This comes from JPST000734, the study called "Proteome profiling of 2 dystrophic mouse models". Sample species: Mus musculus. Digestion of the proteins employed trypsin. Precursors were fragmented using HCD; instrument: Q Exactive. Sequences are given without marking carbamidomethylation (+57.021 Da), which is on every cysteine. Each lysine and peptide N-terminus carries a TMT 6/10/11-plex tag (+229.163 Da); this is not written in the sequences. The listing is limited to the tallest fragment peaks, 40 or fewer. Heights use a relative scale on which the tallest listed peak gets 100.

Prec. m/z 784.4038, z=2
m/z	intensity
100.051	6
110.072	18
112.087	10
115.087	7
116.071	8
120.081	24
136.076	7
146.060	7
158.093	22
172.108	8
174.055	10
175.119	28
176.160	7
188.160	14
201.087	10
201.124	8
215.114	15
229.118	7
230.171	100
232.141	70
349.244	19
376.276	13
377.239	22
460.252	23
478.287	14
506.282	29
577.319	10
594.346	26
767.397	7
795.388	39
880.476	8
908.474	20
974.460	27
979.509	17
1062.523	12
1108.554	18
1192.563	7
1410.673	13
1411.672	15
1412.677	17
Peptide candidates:
1. FEAW[+31.9898]LAEVEGR [90%]
Molecular formula: C68[13C]4H107N16[15N]O22; Theoretical neutral mass: 1566.7881 Da; Cleavages seen: 9 of 10; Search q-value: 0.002; Organism: Mus musculus; Order not shown by the fragments: V8-E9
Explained peaks: {"112.087": "imm. R-NH3", "120.081": "imm. F", "158.093": "y1-NH3", "175.119": "y1", "201.087": "internal EA", "201.124": "internal EV-CO", "215.114": "y2-NH3", "229.118": "internal EV", "230.171": "cleaved tag", "232.141": "y2", "349.244": "a1", "377.239": "b1", "460.252": "y4", "478.287": "a2", "506.282": "b2", "577.319": "b3", "767.397": "a4", "795.388": "b4", "880.476": "a5", "908.474": "b5", "974.460": "y8-NH3", "979.509": "b6", "1062.523": "y9", "1108.554": "b7"}